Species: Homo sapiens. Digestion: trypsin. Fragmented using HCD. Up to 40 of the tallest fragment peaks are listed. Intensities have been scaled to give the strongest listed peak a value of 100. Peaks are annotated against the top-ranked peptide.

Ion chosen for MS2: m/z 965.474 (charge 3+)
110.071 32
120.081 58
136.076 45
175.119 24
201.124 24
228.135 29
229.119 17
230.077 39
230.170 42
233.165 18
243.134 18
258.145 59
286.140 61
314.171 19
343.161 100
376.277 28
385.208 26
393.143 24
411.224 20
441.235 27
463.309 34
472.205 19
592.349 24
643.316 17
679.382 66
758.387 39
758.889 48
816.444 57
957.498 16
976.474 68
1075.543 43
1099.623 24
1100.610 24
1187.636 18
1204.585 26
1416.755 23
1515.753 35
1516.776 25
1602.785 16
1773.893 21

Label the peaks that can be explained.
m/z 376.277: y1 +K(tmt)
m/z 463.309: y2 +S
m/z 592.349: y3 +E
m/z 679.382: y4 +S
m/z 816.444: y5 +H
m/z 976.474: y6 +C(cam)
m/z 1075.543: y7 +V
m/z 1204.585: y8 +E
m/z 758.387: y11++ +PTL
m/z 228.135: b2 +IN
m/z 343.161: b3 +D
m/z 201.124: int DL-CO
m/z 229.119: int DL
m/z 230.077: int ND
m/z 243.134: int LE
m/z 314.171: int LEA
m/z 385.208: int LEAA
m/z 393.143: int YND
m/z 441.235: int PTLE
m/z 472.205: int NDLE
m/z 110.071: imm. H
m/z 120.081: imm. F
m/z 136.076: imm. Y
m/z 230.170: intact tag
m/z 758.889: y11++ iso1

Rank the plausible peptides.
INDLEAAFIYNDPTLEVC(cam)HSESK(tmt)
Confidence: 0.99

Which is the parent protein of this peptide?
Transcription initiation factor TFIID subunit 2 (TAF2, Q6P1X5), residues 77 to 99.

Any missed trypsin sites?
No.

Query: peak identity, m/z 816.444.
At m/z 816.444 the ion is y5, which denotes the last 5 residues (HSESK), charge 1+.